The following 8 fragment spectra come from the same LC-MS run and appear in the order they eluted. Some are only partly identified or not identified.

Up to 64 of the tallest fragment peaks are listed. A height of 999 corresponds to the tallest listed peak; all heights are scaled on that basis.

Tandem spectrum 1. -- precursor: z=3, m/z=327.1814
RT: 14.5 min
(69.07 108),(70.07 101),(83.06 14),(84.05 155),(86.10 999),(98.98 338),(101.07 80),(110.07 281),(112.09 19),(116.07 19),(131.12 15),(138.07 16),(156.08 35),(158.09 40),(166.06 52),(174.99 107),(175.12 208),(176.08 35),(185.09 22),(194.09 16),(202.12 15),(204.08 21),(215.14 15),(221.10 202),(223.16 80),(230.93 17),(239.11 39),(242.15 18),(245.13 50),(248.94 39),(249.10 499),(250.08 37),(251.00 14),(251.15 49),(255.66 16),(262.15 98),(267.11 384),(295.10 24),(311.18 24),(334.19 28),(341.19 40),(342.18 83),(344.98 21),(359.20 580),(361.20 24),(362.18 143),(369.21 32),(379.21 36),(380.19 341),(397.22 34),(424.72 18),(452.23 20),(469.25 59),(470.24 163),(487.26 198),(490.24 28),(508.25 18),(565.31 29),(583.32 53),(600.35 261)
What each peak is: 175.12 is y1, 262.15 is y2, 359.20 is y3, 487.26 is y4, 600.35 is y5, 369.21 is y6++, 380.19 is b3, 158.09 is y1-NH3, 245.13 is y2-NH3, 341.19 is y3-H2O, 342.18 is y3-NH3, 469.25 is y4-H2O, 470.24 is y4-NH3, 583.32 is y5-NH3, 424.72 is y7-H2O++, 362.18 is b3-H2O, 215.14 is a2, 185.09 is PS internal, 223.16 is HI-CO internal, 239.11 is EH-CO internal, 242.15 is IQ internal, 249.10 is EH-H2O internal, 251.15 is HI internal, 267.11 is EH internal, 379.21 is HIQ internal, 508.25 is EHIQ internal, 70.07 is Imm-P, 84.05 is Imm-E-H2O, 86.10 is Imm-L/I, 101.07 is Imm-Q, 110.07 is Imm-H, 112.09 is Imm-R-NH3
First choice: IEHIQPSR [90%]
Formula: C42H70N14O13; Intensity explained: 79%; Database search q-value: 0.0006; Measured neutral mass: 978.522 Da; Order taken from the database: I1-E2

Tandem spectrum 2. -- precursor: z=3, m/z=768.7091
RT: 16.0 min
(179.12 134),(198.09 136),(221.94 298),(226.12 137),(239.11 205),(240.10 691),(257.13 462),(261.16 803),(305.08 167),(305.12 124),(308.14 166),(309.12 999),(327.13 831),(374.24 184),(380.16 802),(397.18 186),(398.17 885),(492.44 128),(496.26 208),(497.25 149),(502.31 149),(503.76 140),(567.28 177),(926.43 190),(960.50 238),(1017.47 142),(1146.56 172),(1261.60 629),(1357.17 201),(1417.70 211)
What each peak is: 261.16 is y2, 374.24 is y3, 502.31 is y4, 960.50 is y8, 1146.56 is y10, 1261.60 is y11, 1417.70 is y13, 257.13 is b2, 239.11 is b2-H2O, 240.10 is b2-NH3, 327.13 is b3-NH3, 397.18 is b4-H2O, 398.17 is b4-NH3, 496.26 is b5-H2O, 497.25 is b5-NH3, 567.28 is b6-H2O, 926.43 is b11-H2O
First choice: QQSAVAGSGTGVDDASNKEQINK [90%]
Formula: C92H154N30O39; Intensity explained: 64%; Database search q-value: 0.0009; Measured neutral mass: 2303.105 Da; Order taken from the database: S3-T10, G11-V12, D14-A15, S16-E19, N22-K23

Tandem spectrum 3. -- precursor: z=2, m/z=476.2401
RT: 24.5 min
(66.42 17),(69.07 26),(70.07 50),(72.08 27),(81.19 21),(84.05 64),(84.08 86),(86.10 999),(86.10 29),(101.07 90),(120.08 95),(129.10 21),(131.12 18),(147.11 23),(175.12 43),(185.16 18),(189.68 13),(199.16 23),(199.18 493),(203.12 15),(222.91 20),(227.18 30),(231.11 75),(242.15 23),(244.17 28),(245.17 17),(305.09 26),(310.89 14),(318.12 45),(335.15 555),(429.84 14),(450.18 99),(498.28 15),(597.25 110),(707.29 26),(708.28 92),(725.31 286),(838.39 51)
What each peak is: 175.12 is y1, 335.15 is y2, 450.18 is y3, 597.25 is y4, 725.31 is y5, 838.39 is y6, 227.18 is b2, 318.12 is y2-NH3, 707.29 is y5-H2O, 708.28 is y5-NH3, 199.18 is a2, 242.15 is IQ internal, 84.05 is Imm-Q-NH3, 86.10 is Imm-L/I, 101.07 is Imm-Q, 120.08 is Imm-F
First choice: IIQFDC(cam)R [99%]
Formula: C41H66N12O12S; Intensity explained: 84%; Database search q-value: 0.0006; Measured neutral mass: 950.466 Da; Order taken from the database: none

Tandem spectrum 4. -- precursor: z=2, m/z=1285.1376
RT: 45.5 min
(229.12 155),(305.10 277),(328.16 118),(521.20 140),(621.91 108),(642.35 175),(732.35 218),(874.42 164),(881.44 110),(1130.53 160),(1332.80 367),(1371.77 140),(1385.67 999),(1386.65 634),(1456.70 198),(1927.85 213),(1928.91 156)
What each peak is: 732.35 is y8, 874.42 is y10, 1130.53 is y14, 1385.67 is y17, 1456.70 is y18, 229.12 is b2, 642.35 is b6
First choice: DLLSNVGSGGAAAAPSAGGAAAAGGAAAEEK [60%]; alternatively other [40%]
Measured neutral mass: 2568.261 Da

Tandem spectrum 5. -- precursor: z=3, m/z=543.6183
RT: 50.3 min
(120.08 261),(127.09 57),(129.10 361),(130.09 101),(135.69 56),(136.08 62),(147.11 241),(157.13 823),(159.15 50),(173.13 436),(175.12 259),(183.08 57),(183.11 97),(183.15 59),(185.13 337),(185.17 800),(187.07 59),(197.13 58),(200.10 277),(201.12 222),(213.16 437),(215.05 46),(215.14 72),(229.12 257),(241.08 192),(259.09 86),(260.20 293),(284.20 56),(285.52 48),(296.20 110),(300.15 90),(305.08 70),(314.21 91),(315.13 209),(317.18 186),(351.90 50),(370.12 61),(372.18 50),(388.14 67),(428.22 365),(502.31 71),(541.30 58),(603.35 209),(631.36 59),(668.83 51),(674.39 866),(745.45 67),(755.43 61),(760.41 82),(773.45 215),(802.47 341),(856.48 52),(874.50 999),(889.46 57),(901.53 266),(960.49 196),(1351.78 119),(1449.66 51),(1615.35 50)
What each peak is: 147.11 is y1, 260.20 is y2, 631.36 is y5, 760.41 is y6, 889.46 is y7, 960.49 is y8, 229.12 is b2, 300.15 is b3, 428.22 is b4, 541.30 is b5, 129.10 is y1-H2O, 130.09 is y1-NH3, 201.12 is a2
First choice: IDAQIQAEEEEILK [99%]
Formula: C70H117N17O27; Intensity explained: 21%; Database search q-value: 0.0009; Measured neutral mass: 1627.833 Da; Order taken from the database: I1-D2, E10-I12
Probably co-isolated: LVTVATLVDR, 2+, precursor 543.83. Ions: 175.12 is y1, 213.16 is b2, 314.21 is b3, 603.35 is y5, 674.39 is y6, 773.45 is y7, 874.50 is y8

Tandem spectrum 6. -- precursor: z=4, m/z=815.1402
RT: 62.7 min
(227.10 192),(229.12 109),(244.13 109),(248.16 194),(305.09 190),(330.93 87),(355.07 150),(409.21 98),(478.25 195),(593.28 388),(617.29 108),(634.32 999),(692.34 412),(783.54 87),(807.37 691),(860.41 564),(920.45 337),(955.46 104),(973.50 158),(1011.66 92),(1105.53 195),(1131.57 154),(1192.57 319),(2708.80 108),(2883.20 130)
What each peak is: 248.16 is y2, 478.25 is y4, 593.28 is y5, 692.34 is y6, 807.37 is y7, 920.45 is y8, 1105.53 is y10, 1192.57 is y11, 244.13 is b2, 634.32 is b5, 860.41 is b7, 973.50 is b8, 1131.57 is b10, 227.10 is b2-NH3, 617.29 is b5-NH3, 229.12 is LD internal
First choice: KDQYVPEISALDFTQNSESGQLDVDTETK [90%]
Formula: C139H217N35O55; Intensity explained: 83%; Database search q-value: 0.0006; Measured neutral mass: 3256.532 Da; Order taken from the database: K1-D2, Q3-V5, P6-E7, S9-A10, L11-E18, G20-Q21, T26-E27, T28-K29

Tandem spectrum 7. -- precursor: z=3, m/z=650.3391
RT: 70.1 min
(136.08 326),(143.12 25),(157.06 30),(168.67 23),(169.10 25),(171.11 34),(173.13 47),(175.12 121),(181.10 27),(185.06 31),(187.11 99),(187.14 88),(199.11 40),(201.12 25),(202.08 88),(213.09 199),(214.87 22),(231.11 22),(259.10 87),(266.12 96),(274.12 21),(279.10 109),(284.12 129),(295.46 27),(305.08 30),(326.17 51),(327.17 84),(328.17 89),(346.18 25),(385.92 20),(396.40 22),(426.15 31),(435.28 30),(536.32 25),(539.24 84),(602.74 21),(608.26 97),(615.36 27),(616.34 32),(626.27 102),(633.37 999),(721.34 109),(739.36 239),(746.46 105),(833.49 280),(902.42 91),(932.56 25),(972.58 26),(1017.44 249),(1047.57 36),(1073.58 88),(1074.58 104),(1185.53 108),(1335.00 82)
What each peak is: 175.12 is y1, 536.32 is y4, 633.37 is y5, 746.46 is y6, 833.49 is y7, 932.56 is y8, 1047.57 is y9, 266.12 is b2, 426.15 is b3, 539.24 is b4, 626.27 is b5, 739.36 is b6, 902.42 is b7, 1017.44 is b8, 615.36 is y5-H2O, 616.34 is y5-NH3, 608.26 is b5-H2O, 721.34 is b6-H2O, 1185.53 is b10-H2O, 169.10 is VS-H2O internal, 171.11 is PT-CO internal, 173.13 is LS-CO internal, 181.10 is PT-H2O internal, 187.11 is VS internal, 199.11 is PT internal, 201.12 is LS internal, 274.12 is C(cam)L internal, 279.10 is YD internal, 328.17 is PTF-H2O internal, 346.18 is PTF internal, 136.08 is Imm-Y
First choice: HQC(cam)LSLYDVSIPTFLR [99%]
Formula: C88H137N23O25S; Intensity explained: 74%; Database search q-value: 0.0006; Measured neutral mass: 1947.995 Da; Order taken from the database: H1-Q2, T13-L15

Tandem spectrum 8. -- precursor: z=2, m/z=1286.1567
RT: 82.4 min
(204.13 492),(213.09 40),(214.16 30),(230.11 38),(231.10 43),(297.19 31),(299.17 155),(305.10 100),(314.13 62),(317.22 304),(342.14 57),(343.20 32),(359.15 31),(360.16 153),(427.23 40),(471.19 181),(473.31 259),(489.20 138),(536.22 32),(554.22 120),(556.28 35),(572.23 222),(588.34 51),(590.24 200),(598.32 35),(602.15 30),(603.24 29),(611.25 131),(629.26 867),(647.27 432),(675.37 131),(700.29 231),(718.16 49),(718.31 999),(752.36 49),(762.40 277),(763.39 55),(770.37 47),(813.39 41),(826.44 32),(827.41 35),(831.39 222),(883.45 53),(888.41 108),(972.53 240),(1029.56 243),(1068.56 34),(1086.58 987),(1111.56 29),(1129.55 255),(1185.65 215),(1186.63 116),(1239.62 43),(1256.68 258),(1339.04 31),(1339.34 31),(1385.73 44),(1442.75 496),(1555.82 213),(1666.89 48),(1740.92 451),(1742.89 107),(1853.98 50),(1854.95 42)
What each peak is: 204.13 is y2, 317.22 is y3, 473.31 is y5, 588.34 is y6, 675.37 is y7, 762.40 is y8, 972.53 is y10, 1029.56 is y11, 1086.58 is y12, 1185.65 is y13, 1256.68 is y14, 1385.73 is y15, 1442.75 is y16, 1555.82 is y17, 1740.92 is y19, 1853.98 is y20, 360.16 is b3, 489.20 is b4, 590.24 is b5, 647.27 is b6, 718.31 is b7, 831.39 is b8, 888.41 is b9, 1129.55 is b11, 1068.56 is y12-H2O, 342.14 is b3-H2O, 471.19 is b4-H2O, 572.23 is b5-H2O, 629.26 is b6-H2O, 700.29 is b7-H2O, 813.39 is b8-H2O, 1111.56 is b11-H2O, 213.09 is TE-H2O internal, 230.11 is TGA internal, 231.10 is TE internal, 299.17 is IGQ internal, 343.20 is TGAI internal, 359.15 is ETGA internal
First choice: (pyro)-QFTETGAIGQIGEAVGGPLSSDGVIGK [99%]
Formula: C112H179N29O40; Intensity explained: 87%; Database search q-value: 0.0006; Measured neutral mass: 2570.299 Da; Order taken from the database: Q1-T3, P18-L19, G23-V24, G26-K27

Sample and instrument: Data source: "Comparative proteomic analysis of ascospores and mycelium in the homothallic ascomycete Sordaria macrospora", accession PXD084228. The sample derives from Sordaria macrospora. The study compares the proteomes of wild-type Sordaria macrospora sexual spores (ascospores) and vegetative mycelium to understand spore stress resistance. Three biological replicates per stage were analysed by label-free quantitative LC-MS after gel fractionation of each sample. The sample: genotype: wild type; medium: SWG medium. Peptides were produced with trypsin as the protease. Setup: Q Exactive HF, HCD.